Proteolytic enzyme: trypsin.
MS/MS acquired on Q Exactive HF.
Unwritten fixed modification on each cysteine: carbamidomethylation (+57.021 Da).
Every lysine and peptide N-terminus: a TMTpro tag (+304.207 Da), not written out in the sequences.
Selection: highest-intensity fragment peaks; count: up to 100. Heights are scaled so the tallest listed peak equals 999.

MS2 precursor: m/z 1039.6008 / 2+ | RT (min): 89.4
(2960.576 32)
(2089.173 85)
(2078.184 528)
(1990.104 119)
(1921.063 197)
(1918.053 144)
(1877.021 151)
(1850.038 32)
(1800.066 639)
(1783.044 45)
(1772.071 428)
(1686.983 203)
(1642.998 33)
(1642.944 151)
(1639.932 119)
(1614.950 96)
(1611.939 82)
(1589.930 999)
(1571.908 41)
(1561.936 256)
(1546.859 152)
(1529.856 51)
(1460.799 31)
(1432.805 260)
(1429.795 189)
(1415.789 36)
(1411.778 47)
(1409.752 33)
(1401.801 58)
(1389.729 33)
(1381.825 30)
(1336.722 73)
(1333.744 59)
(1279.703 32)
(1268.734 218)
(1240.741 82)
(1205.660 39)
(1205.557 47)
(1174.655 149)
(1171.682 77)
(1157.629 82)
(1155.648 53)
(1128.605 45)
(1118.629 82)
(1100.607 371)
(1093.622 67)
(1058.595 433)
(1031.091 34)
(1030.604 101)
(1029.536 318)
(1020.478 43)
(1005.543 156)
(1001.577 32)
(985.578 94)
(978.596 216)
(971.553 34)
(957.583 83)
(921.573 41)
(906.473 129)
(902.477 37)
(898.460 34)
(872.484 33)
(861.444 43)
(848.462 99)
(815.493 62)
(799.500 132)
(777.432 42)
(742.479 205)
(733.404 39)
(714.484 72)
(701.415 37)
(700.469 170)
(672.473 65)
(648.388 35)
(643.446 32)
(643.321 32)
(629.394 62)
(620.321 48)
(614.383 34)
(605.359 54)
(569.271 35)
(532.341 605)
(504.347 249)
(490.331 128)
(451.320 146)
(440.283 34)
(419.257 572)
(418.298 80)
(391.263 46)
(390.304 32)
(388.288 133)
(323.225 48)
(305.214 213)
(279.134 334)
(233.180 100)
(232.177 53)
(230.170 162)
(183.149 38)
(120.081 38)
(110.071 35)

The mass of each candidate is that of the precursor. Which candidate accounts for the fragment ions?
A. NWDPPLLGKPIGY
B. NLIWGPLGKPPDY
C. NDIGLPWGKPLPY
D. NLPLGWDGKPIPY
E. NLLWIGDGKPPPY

D fits best. Matched fragment ions of the b and y series: 2 for A, 5 for B, 9 for C, 18 for D and 5 for E.

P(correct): 0.99
What each peak is: 1589.930 is b9; 1800.066 is b11; 532.341 is b2; 419.257 is b1; 2078.184 is parent; 1772.071 is a11; 1100.607 is b7; 279.134 is y2; 1561.936 is a9; 504.347 is a2; 978.596 is y6; 305.214 is cleaved tag; 742.479 is b4; 1686.983 is b10; 700.469 is internal GKPI; 1546.859 is y11; 799.500 is b5; 490.331 is internal GK; 1030.604 is parent-H2O^2; 985.578 is b6; 957.583 is a6; 1157.629 is b8; 1336.722 is y9; 714.484 is a4; 1093.622 is y7; 629.394 is b3; 605.359 is internal DGK; 391.263 is a1; 1783.044 is b11-NH3; 921.573 is y5; 1571.908 is b9-H2O; 569.271 is internal PLGWD; 1031.091 is parent-NH3^2; 643.446 is internal KPI; 1279.703 is y8